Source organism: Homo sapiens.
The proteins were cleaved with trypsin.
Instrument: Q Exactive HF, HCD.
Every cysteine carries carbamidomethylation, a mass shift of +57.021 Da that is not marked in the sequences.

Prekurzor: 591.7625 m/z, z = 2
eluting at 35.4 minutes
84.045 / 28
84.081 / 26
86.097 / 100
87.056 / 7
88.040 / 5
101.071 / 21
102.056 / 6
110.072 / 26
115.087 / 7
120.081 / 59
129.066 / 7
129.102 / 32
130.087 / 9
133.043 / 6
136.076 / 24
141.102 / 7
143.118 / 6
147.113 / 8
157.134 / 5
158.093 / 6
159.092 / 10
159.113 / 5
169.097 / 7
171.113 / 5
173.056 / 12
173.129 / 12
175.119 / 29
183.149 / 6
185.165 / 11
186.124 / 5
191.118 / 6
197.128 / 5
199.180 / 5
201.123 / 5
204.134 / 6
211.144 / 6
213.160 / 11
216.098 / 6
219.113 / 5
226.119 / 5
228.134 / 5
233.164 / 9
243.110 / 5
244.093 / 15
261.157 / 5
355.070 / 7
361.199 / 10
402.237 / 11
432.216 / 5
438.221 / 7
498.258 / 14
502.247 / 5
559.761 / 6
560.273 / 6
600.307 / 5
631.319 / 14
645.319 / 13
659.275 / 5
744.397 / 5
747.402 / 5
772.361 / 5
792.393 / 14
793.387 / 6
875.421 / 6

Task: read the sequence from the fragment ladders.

Precursor at m/z 591.7625 and 2+, hence neutral mass 1181.510 Da.

The y-ion series, read from the C-terminus, with a start of 19.018 (water plus a proton):
y1 175.119: +156.101 = R
y2 361.199: +186.080 = W
y3 498.258: +137.059 = H
y5 792.393: +294.135 = maybe F + F
Remainder from the last y ion to MH+: 390.12 = an unresolved gap

b series read N-terminus first; origin at a proton (1.007):
b2 173.056: +172.049 = a gap that fits D + G (order open)
b3 244.093: +71.037 = A

Given the precursor mass, the b ion at 244.093 and the y ion at 792.393 break bonds that are 147.04 apart: M(+15.99)

That gives <gap 172.049>AM[Oxidation]<gap 294.135>HWR; these steps do not settle the rest.

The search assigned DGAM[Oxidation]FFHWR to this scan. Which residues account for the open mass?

172.049 Da is DG, whose residues add up to 172.048.
294.135 Da is FF, whose residues add up to 294.137.
Its calculated mass is 1181.508 Da, and the precursor gives 1181.510.

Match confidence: 99%
Peaks accounted for: 175.119 = y1; 361.199 = y2; 498.258 = y3; 792.393 = y5; 173.056 = b2; 244.093 = b3; 158.093 = y1-NH3; 88.040 = a1; 216.098 = a3; 559.761 = p-CH4SO(2+); 110.072 = imm(H); 120.081 = imm(F); 159.092 = imm(W)